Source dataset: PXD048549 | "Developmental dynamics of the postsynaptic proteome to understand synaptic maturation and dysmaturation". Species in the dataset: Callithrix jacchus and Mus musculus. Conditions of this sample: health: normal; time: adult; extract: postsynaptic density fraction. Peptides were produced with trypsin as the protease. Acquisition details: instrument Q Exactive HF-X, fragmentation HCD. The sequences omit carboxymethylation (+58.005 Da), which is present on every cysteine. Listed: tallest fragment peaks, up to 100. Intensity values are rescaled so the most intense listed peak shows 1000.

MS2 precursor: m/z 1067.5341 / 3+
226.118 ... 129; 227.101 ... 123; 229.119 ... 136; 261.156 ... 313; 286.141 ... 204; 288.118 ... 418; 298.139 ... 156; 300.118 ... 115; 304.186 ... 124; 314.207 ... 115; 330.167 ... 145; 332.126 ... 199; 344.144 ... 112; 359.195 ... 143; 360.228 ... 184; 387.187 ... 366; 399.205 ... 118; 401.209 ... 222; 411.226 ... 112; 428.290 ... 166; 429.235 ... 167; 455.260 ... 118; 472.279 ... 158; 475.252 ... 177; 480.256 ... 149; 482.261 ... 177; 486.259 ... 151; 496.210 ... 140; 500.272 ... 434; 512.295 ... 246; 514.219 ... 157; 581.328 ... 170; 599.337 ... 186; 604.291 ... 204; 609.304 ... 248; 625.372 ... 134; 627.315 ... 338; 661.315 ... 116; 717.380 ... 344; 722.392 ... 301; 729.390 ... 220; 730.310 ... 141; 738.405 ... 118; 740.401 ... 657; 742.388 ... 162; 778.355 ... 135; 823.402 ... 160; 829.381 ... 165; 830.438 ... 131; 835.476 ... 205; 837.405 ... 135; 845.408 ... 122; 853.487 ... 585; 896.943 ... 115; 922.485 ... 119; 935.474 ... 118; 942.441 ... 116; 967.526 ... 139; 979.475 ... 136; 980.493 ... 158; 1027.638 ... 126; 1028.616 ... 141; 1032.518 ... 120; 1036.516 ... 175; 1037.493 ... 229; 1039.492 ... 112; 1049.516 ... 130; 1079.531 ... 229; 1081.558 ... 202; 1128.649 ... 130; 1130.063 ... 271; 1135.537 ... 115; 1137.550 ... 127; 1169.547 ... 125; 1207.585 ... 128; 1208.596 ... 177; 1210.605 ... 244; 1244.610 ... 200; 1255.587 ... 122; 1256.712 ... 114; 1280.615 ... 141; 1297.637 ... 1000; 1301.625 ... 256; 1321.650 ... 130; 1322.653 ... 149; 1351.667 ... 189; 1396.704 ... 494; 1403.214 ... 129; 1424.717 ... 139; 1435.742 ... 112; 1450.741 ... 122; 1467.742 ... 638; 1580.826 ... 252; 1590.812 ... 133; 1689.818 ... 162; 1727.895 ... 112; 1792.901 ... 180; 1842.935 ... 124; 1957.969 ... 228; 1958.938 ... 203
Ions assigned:
261.156 y2
286.141 DAV internal
288.118 TDA internal
314.207 b3
330.167 LTD internal
344.144 DDI internal
359.195 y6(2+)
360.228 y3
387.187 TDAV internal
411.226 b4-H2O
429.235 b4
472.279 a5
475.252 y4
482.261 b5-H2O
500.272 b5
581.328 b6-H2O
599.337 b6
604.291 y5
717.380 y6
829.381 b8
967.526 y8
979.475 y17(2+)
1079.531 y19(2+)
1081.558 y9
1130.063 y20(2+)
1210.605 y10
1280.615 y11-NH3
1297.637 y11
1301.625 y23(2+)
1396.704 y12
1450.741 y13-NH3
1467.742 y13
1580.826 y14
1727.895 y15
1842.935 y16
1957.969 y17
Best candidate: VLTDAVDDITSIDDFLAVSENHILEDVNK (prob. 0.99)
Modified residues: none | Formula: C139H222N34O52 | Error: +1.0 ppm